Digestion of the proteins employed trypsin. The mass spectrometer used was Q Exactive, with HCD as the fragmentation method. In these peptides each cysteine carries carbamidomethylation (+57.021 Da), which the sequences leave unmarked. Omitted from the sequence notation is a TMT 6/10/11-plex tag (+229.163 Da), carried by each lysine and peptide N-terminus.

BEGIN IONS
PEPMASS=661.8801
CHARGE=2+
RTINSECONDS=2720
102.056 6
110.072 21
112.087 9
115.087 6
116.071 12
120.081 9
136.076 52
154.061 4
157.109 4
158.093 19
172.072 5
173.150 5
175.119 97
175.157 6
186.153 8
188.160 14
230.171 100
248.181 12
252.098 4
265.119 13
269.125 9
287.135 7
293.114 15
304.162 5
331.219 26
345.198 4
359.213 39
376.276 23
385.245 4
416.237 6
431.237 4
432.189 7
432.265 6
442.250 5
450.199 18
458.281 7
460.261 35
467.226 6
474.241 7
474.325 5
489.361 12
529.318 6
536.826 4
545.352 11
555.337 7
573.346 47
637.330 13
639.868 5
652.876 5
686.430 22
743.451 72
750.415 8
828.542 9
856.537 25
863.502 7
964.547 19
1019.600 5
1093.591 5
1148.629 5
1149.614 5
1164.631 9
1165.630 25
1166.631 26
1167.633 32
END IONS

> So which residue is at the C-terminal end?
Arginine, symbol R.

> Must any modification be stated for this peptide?
Nope.

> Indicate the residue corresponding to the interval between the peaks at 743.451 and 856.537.
gap=113.086; residue=leucine or isoleucine (L/I); residue mass=113.084

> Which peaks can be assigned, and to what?
y1	175.119
y2	304.162
y3	467.226
y5	637.330
y6	750.415
y7	863.502
y8	964.547
b1	359.213
b2	460.261
b3	573.346
b4	686.430
b5	743.451
b6	856.537
b7	1019.600
y1-H2O	157.109
y1-NH3	158.093
y2-NH3	287.135
y3-NH3	450.199
b2-H2O	442.250
b3-H2O	555.337
a1	331.219
a2	432.265
a3	545.352
a6	828.542
p-H2O++	652.876
internal-YE-CO	265.119
internal-YE	293.114
internal-TLIG	385.245
immonium E	102.056
immonium R-NH3	112.087
immonium Y	136.076
tag ion	230.171

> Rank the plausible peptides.
ETLIGIYER
Match confidence: 99%

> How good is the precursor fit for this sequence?
Calculation gives m/z 661.8795, hence an error of +0.9 ppm.